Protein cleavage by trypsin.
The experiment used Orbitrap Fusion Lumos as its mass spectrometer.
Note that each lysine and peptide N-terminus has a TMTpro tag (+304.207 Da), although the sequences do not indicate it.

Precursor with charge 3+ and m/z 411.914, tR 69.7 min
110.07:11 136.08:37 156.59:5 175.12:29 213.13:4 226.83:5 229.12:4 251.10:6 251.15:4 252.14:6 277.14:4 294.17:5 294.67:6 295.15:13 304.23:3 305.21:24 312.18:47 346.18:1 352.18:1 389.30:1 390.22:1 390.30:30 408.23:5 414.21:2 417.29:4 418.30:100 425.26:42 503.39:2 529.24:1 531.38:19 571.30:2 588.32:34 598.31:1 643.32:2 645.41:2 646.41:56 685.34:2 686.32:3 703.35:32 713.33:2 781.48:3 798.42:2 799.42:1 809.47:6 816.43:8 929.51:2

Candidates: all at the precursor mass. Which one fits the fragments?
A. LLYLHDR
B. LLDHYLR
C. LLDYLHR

LLDYLHR (C).

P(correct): 99%
Ions assigned:
  110.07 H immonium
  136.08 Y immonium
  156.59 y2 2+
  175.12 y1
  213.13 y3 2+
  229.12 int LD
  251.15 int LH
  294.17 y2-H2O
  294.67 y4 2+
  295.15 y2-NH3
  305.21 cleaved tag
  312.18 y2
  352.18 y5 2+
  390.30 a1
  408.23 y3-NH3
  414.21 int YLH
  418.30 b1
  425.26 y3
  503.39 a2
  529.24 int DYLH
  531.38 b2
  571.30 y4-NH3
  588.32 y4
  646.41 b3
  685.34 y5-H2O
  686.32 y5-NH3
  703.35 y5
  781.48 a4
  798.42 y6-H2O
  799.42 y6-NH3
  809.47 b4
  816.43 y6